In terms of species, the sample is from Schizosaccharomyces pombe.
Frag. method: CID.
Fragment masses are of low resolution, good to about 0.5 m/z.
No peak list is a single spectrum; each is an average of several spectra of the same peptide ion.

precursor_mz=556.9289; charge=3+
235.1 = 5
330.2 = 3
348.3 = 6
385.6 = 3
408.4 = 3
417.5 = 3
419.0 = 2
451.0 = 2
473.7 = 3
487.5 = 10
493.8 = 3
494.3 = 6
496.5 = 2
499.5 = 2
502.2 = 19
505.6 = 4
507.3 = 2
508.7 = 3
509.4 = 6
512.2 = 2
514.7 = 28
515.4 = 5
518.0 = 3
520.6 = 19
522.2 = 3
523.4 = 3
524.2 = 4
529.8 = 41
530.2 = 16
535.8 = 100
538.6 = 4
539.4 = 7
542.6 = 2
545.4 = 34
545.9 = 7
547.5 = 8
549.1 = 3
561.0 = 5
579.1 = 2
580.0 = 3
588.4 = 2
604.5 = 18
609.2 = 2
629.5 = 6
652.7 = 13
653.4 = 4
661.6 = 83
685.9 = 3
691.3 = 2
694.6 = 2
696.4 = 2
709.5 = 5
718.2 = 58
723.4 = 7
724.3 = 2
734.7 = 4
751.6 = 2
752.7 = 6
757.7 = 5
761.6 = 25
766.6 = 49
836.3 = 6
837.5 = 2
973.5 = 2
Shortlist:
* M(ox)SINSFHINDM(ox)LSK (confidence 99%)
Molecular formula: C70H113N19O24S2
Theoretical neutral mass: 1667.7647 Da
Protein's organism: Schizosaccharomyces pombe
Ions assigned:
235.1  b2
348.3  b3
487.5  y8 2+
494.3  y4
502.2  y13-H2O 3+
561.0  y9 2+
604.5  y10 2+
609.2  y5
661.6  y11 2+
718.2  y12 2+ or b12 2+
723.4  y6
724.3  y6 isotope
761.6  y13 2+
973.5  y8